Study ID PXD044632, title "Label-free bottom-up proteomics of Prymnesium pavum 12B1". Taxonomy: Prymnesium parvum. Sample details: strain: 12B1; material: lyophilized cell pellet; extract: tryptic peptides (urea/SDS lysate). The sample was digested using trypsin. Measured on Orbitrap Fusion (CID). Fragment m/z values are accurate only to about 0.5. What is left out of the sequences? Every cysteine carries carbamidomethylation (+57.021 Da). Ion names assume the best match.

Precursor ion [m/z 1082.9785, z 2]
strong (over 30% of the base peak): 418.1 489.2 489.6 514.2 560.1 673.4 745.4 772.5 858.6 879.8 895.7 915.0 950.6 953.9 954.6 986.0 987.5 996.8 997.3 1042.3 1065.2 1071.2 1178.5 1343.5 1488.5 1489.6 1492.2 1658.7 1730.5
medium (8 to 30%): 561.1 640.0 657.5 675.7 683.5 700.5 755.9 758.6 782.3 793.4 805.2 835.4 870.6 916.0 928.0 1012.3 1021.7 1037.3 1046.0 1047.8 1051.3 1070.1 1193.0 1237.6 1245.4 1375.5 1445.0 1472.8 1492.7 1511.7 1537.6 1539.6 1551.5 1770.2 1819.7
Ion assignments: 560.1: y6, 953.9: y18(2+), 1178.5: b10, 489.2: y5, 673.4: y7, 772.5: y8, 1658.7: b15-H2O, 987.5: y10, 514.2: a5, 418.1: y4, 561.1: y6 13C, 1375.5: b12-H2O, 1237.6: a11, 1492.7: b13
Candidate sequences: {"EEPGESEYEQSQVLAAGADR": "highly likely, 90%"}
Modified residues: none
Formula: C89H137N25O38
Calculated monoisotopic mass: 2163.9556 Da
Error: -6.1 ppm
Intensity explained: 28%
Backbone bonds with an ion: 7 of 19
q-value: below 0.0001
Species: Prymnesium parvum
Neutral mass: 2163.942 Da
Residues whose order the peaks leave open: P3-Q10, S11-Q12, G17-R20